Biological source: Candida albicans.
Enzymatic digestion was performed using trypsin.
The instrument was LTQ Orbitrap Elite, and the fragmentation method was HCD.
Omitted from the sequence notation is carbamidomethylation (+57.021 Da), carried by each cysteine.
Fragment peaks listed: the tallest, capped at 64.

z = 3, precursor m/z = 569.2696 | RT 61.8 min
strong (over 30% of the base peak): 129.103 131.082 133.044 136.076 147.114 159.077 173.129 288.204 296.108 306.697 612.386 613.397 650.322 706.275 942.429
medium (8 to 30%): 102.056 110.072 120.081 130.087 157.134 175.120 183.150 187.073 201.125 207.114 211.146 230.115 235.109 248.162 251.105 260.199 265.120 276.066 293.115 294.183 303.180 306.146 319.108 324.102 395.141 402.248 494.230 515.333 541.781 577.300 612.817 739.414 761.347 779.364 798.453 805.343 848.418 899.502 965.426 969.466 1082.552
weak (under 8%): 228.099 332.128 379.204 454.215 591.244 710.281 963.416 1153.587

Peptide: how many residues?
Number of residues: 15.

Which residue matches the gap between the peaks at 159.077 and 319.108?
Peak-to-peak difference 160.031; matches cysteine (C) with carbamidomethylation, residue mass 160.031.

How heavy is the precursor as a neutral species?
M = (m/z − 1.00728) × 3 = 1704.787 Da.

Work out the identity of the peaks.
immonium E: 102.056
immonium H: 110.072
y1-H2O+: 129.103
y1-NH3+: 130.087
a2+: 131.082
immonium C(cam): 133.044
immonium Y: 136.076
y1+: 147.114
b2+: 159.077
y2+: 260.199
YAA internal: 306.146
b3+: 319.108
ACY internal: 395.141
y9++: 541.781
y10++: 577.300
y11++: 612.817
y6+: 739.414
y8+: 969.466
y9+: 1082.552
y10+: 1153.587

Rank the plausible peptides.
SACYAALDDHENVIK (99%)
Likely also present: KDMTDDVTGEPLVQR (3+), giving y1+ 175.120, y2+ 303.180, y3+ 402.248, y4+ 515.333, b5+ 591.244, y5+ 612.386, b6+ 706.275, y7+ 798.453, b7+ 805.343, y8+ 899.502, b9+ 963.416